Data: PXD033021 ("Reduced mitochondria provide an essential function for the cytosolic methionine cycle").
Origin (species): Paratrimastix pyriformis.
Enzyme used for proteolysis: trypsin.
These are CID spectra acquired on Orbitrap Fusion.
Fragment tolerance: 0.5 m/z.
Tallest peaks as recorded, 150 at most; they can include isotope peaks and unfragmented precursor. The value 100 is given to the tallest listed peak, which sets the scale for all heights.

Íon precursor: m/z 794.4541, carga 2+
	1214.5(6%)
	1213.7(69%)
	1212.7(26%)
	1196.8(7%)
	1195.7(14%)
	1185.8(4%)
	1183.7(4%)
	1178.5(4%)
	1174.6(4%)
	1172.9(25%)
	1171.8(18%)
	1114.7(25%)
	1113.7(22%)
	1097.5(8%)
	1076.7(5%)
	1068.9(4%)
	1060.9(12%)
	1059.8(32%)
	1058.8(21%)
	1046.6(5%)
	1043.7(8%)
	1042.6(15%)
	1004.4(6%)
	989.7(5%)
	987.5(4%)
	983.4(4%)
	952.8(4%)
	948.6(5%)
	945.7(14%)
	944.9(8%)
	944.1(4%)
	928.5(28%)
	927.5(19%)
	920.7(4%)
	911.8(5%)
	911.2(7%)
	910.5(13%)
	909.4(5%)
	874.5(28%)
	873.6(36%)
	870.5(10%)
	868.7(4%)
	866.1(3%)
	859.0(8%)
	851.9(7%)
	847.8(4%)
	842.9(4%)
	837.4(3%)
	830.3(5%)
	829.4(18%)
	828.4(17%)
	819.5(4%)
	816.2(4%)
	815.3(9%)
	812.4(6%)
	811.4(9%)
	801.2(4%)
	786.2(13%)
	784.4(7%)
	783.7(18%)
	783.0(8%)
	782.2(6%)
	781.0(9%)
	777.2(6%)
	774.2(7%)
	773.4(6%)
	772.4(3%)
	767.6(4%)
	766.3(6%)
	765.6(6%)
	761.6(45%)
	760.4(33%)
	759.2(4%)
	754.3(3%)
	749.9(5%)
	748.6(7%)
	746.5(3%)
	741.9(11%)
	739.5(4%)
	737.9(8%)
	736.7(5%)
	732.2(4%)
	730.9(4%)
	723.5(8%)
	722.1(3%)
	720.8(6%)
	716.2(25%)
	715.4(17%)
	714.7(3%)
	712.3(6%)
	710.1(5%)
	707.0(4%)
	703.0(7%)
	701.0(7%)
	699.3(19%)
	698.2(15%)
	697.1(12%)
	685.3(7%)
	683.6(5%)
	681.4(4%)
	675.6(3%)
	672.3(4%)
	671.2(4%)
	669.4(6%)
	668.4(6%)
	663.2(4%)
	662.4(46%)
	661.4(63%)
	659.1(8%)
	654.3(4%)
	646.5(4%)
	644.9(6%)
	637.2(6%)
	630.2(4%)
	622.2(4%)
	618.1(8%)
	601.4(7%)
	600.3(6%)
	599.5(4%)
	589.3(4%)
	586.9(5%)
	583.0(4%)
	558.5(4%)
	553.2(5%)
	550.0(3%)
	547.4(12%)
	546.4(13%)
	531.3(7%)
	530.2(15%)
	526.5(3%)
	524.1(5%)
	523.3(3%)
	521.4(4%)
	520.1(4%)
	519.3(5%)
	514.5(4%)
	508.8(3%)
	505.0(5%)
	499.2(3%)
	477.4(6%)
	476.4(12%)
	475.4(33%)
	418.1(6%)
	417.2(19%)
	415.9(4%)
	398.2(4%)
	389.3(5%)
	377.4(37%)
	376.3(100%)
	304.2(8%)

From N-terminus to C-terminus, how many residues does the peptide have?
Length: 13 residues.

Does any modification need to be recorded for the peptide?
Yes, specifically a TMT 6/10/11-plex tag on K13.

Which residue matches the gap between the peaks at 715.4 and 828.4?
They sit 113.0 apart, and that matches leucine or isoleucine (L/I) (residue mass 113.1).

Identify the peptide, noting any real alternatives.
DMGIINALVDAVK[+229.1629]
Estimated probability: 0.99

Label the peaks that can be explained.
| m/z | ion |
|---|---|
| 304.2 | b3 |
| 376.3 | y1 |
| 377.4 | y1 isotope |
| 417.2 | b4 |
| 418.1 | b4 isotope |
| 475.4 | y2 |
| 476.4 | y2 isotope |
| 530.2 | b5 |
| 546.4 | y3 |
| 661.4 | y4 |
| 715.4 | b7 |
| 760.4 | y5 |
| 811.4 | b8-17 |
| 828.4 | b8 |
| 873.6 | y6 |
| 910.5 | b9-17 |
| 927.5 | b9 |
| 1042.6 | b10 |
| 1043.7 | b10 isotope |
| 1058.8 | y8 |
| 1113.7 | b11 |
| 1171.8 | y9 |
| 1195.7 | b12-17 |
| 1196.8 | b12-17 isotope |
| 1212.7 | b12 |

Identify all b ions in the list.
b3, b4, b5, b7, b8, b9, b10, b11 and b12.

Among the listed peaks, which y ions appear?
y1, y2, y3, y4, y5, y6, y8 and y9.

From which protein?
Formimidoyltransferase-cyclodeaminase (PAPYR_10839, A0ABQ8U6W1), residues 16 to 28.